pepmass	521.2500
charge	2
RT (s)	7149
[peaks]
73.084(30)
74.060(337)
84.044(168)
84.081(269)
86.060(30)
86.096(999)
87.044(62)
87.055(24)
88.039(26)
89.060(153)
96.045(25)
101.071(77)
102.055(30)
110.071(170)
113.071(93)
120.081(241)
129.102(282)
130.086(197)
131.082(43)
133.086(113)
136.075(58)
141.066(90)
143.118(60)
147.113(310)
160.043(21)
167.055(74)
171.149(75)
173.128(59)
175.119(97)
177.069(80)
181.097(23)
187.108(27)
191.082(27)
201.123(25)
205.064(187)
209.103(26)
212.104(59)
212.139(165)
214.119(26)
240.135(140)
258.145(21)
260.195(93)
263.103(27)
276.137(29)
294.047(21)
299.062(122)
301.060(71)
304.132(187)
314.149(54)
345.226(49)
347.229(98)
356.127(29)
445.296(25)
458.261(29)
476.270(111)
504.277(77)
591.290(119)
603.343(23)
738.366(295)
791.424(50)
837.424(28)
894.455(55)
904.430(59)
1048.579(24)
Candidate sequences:
* M[Oxidation]GVFDESLK, 99%
Calculated mass: 1040.4848 Da
Intensity explained: 60%
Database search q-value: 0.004
Precursor neutral mass: 1040.485 Da
Specificity: one end was not made by the enzyme
Order not shown by the fragments: F4-D5
What each peak is: 84.044 (imm(E-H2O)) | 84.081 (imm(K-NH3)) | 86.096 (imm(L/I)) | 88.039 (imm(D)) | 102.055 (imm(E)) | 120.081 (imm(F)) | 129.102 (y1-H2O) | 130.086 (y1-NH3) | 141.066 (b2-CH4SO) | 147.113 (y1) | 173.128 (internal-SL-CO) | 177.069 (a2) | 201.123 (internal-SL) | 205.064 (b2) | 240.135 (b3-CH4SO) | 260.195 (y2) | 263.103 (internal-FD) | 276.137 (a3) | 304.132 (b3) | 347.229 (y3) | 458.261 (y4-H2O) | 476.270 (y4) | 738.366 (y6) | 894.455 (y8)

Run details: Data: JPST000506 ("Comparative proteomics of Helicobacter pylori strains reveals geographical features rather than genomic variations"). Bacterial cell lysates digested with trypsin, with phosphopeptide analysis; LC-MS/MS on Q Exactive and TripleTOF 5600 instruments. Sample details: organism: Helicobacter pylori. The enzyme used for digestion was trypsin.